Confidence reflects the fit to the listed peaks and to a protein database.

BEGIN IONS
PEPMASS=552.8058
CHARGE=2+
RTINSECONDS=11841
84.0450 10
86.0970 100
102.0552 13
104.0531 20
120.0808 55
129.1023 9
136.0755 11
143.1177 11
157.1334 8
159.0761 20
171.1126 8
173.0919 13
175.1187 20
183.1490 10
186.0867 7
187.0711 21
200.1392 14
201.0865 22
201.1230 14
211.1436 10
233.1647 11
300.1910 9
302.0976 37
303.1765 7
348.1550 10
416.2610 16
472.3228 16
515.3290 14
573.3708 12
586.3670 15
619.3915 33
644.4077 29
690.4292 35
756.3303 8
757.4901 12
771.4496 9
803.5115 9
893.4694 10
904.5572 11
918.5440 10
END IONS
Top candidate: DADLAFALLR
ID confidence: firm
Formula: C50H81N13O15 | Monoisotopic mass: 1103.5975 Da | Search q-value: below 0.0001
Ion assignments: 86.0970 immonium L/I, 120.0808 immonium F, 159.0761 a2, 175.1187 y1, 187.0711 b2, 302.0976 b3, 472.3228 y4, 619.3915 y5, 690.4292 y6, 803.5115 y7, 918.5440 y8
Probably mixed in: AEFLATLLAR, 2+, precursor 552.82. Ions: 201.0865 b2, 348.1550 b3, 573.3708 y5, 644.4077 y6, 757.4901 y7, 904.5572 y8

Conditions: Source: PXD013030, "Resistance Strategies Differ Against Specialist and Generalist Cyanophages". Protein cleavage by trypsin. The spectra come from Q Exactive, and fragmentation was by HCD.